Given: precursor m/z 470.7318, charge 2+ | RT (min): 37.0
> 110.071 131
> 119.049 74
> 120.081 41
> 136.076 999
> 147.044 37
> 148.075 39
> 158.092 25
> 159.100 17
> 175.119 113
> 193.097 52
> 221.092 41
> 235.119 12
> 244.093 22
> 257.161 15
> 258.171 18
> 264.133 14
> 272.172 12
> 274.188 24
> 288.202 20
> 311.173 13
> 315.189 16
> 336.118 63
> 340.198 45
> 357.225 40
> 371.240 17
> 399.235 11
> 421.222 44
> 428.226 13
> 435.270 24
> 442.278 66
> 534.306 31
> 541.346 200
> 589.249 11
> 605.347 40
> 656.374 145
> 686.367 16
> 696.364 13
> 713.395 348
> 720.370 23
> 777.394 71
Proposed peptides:
- YGDAIM[Oxidation]VR 0.99
Mods: oxidation on M6
Formula: C40H65N11O13S
Monoisotopic mass: 939.4484 Da
Precursor mass error: +0.7 ppm
Cleavages seen: 7 of 7
Organism: Haloferax volcanii
Measured neutral mass: 939.449 Da
Assigned peaks: 175.119 (y1), 274.188 (y2), 421.222 (y3), 534.306 (y4), 605.347 (y5), 720.370 (y6), 777.394 (y7), 221.092 (b2), 336.118 (b3), 158.092 (y1-17), 257.161 (y2-17), 357.225 (y3-64), 541.346 (y5-64), 656.374 (y6-64), 713.395 (y7-64), 193.097 (a2), 244.093 (int GDA), 136.076 (imm Y)

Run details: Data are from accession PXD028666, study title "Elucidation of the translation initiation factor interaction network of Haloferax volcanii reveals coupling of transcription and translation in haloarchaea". Sample species: Haloferax volcanii. Sample conditions: material: cytoplasmic extract, nickel affinity eluate; extract: His6-tag co-affinity isolation, tryptic digest. For digestion, trypsin was used. These are HCD spectra acquired on LTQ Orbitrap Velos.